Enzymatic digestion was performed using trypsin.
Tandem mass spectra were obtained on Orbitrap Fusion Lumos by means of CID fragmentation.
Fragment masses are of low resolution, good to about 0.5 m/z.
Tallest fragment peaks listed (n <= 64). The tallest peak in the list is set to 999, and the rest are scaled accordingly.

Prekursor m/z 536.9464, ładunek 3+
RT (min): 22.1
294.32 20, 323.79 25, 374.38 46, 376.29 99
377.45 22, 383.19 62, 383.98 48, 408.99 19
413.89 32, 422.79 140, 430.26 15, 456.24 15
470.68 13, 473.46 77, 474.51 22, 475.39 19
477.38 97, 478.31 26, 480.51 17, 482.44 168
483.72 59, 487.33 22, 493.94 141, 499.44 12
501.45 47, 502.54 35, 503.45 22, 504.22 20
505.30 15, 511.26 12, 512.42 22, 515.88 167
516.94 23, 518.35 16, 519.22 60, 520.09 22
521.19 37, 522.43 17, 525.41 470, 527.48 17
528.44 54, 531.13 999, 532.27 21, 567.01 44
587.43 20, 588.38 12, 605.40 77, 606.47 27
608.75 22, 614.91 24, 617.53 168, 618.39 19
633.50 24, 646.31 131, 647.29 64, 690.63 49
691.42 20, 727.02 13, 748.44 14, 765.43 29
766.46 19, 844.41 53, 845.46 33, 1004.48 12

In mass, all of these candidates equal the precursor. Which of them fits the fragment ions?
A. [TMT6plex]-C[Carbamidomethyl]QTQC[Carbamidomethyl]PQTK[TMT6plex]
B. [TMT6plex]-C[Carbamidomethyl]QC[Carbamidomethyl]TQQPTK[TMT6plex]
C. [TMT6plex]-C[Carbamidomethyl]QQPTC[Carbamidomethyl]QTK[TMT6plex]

Option C, [TMT6plex]-C[Carbamidomethyl]QQPTC[Carbamidomethyl]QTK[TMT6plex]. b and y ions matched in the spectrum: 5 for A, 3 for B and 10 for C.

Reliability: 99%
Fragment annotation: y1 = 376.29 | y2 = 477.38 | y3 = 605.40 | y4 = 765.43 | y4²⁺ = 383.19 | y6²⁺ = 482.44 | b3 = 646.31 | b5 = 844.41 | b5²⁺ = 422.79 | b6 = 1004.48 | b8²⁺ = 617.53 | y3-H2O = 587.43 | b6-H2O²⁺ = 493.94 | precursor-H2O³⁺ = 531.13 | y1 M+1 = 377.45 | y2 M+1 = 478.31 | y3 M+1 = 606.47 | b3 M+1 = 647.29 | b5 M+1 = 845.46